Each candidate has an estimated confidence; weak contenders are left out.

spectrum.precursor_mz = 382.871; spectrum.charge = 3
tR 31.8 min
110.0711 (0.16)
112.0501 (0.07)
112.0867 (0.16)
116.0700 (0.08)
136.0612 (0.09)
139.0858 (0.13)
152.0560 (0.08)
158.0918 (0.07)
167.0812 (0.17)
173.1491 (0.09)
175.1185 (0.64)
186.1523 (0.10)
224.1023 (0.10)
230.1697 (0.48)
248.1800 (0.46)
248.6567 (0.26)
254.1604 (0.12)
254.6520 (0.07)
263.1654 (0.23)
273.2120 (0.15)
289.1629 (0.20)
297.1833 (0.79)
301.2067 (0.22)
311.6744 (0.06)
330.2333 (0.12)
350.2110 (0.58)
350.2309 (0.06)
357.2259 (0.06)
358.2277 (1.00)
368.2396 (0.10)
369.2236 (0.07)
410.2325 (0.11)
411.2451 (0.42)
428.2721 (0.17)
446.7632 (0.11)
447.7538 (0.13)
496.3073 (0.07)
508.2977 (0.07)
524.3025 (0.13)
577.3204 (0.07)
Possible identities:
- [TMT6plex]-AGPS[Phospho]PPRR, probability 0.99
Chemical formula: C43[13C]4H81N15[15N]O15P
Calculated mass: 1145.5909 Da
Matched intensity: 56%
Bonds covered: 5 of 7
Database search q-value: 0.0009
Protein: Arf-GAP with Rho-GAP domain, ANK repeat and PH domain-containing protein 3 (ARAP3, Q8WWN8)
Protein positions: 692-699
Taxon: Homo sapiens
Measured neutral mass: 1145.591 Da
Fragment assignments: 358.2277: b2, 175.1185: y1, 350.2110: parent-H3PO4(3+), 230.1697: intact tag, 411.2451: y3-NH3, 263.1654: y4(2+), 301.2067: b1, 428.2721: y3, 112.0867: imm. R-NH3, 273.2120: a1, 524.3025: b4-H3PO4, 254.1604: int PR, 330.2333: a2, 158.0918: y1-NH3, 508.2977: y4-NH3, 254.6520: y4-NH3(2+)

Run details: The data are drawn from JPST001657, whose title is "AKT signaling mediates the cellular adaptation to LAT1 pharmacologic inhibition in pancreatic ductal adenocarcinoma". This sample is of Homo sapiens origin. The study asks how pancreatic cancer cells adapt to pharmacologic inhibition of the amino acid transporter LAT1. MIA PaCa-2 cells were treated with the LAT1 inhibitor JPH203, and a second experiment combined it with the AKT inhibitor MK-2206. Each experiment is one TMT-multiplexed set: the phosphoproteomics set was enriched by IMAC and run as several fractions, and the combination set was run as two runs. Cleaved with trypsin. Tandem mass spectra were obtained on Q Exactive.